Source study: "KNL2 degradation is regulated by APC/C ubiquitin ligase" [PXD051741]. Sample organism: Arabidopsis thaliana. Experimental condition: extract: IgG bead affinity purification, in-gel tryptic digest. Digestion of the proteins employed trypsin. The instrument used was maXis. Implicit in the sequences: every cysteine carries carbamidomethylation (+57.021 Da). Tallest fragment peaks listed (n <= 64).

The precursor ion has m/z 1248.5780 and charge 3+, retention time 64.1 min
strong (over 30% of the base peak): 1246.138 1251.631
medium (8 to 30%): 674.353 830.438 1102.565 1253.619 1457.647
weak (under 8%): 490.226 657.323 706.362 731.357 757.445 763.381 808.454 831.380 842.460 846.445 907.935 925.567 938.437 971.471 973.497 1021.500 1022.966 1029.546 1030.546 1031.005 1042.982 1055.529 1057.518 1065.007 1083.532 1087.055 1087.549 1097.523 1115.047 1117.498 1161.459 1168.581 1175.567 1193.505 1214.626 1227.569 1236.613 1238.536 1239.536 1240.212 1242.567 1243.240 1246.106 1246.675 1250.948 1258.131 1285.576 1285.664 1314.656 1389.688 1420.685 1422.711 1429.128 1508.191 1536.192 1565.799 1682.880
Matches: {"VNEFIAGVGTDAPDVEEENVFSRPSVGYDDMWAK": "60%"}
Fragment assignments:
y26^2: 1457.647
b8: 830.438
b13-H2O: 1253.619
b6: 674.353
y22^2: 1285.576
prec-H2O^3: 1242.567
y25^2: 1429.128
b10-NH3: 971.471
b6-NH3: 657.323
b4: 490.226